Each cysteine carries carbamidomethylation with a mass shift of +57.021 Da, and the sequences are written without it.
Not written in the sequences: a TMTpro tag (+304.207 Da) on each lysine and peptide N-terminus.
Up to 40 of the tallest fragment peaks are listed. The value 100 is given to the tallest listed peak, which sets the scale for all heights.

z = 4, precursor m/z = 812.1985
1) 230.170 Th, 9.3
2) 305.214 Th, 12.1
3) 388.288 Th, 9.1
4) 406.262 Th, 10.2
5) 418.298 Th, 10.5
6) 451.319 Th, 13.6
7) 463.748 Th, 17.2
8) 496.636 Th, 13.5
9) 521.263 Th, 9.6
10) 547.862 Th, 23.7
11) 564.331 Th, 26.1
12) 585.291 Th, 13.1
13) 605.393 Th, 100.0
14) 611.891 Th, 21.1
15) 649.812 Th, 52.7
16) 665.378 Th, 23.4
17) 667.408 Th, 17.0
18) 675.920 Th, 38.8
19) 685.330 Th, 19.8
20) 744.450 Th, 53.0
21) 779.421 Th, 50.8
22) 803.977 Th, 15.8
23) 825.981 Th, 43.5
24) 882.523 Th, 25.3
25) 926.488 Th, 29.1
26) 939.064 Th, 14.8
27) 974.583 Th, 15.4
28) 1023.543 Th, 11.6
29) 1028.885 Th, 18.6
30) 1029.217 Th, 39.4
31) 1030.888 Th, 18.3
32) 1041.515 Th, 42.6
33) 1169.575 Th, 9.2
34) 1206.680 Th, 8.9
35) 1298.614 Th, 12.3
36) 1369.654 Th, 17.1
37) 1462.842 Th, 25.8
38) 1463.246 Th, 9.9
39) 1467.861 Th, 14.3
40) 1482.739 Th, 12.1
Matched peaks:
y1+ +K	451.319
y3+ +PG	605.393
y5++ +GK	547.862
y6++ +Q	611.891
y7++ +Q	675.920
y8++ +H	744.450
y8+++	496.636
y9++ +Y	825.981
y10++ +L	882.523
y11++ +L	939.064
y12++ +A	974.583
b1+ +T	406.262
b3+ +GT	564.331
b4+ +T	665.378
b5+ +N	779.421
b6+ +F	926.488
b7+ +D	1041.515
b8+ +Q	1169.575
b9+ +E	1298.614
b10+ +A	1369.654
b11+ +L	1482.739
y7-NH3++	667.408
whole tag	305.214
Top candidate: TGTTNFDQEALLYHQQGKPGK [99%]
Chemical formula: C126[13C]21H232N32[15N]6O43
Backbone bonds with an ion: 17 of 20
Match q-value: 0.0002
Protein: NADP-dependent malate dehydrogenase (Bd1834, Q6MM14)
Position in protein: 13-33
Taxon: Bdellovibrio bacteriovorus
Order not fixed by the main ion series: G2-T3, G17-K18, P19-G20

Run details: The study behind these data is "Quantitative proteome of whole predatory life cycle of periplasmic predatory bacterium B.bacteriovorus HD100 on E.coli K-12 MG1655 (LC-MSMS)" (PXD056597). Sample source (organism): Bdellovibrio bacteriovorus HD100. Sample details: strain: HD100 and K-12 MG1655; material: cell pellet; genotype: wild type; medium: Ca/HEPES buffer. Peptides were generated by digestion with trypsin. The experiment used Orbitrap Fusion Lumos as its mass spectrometer.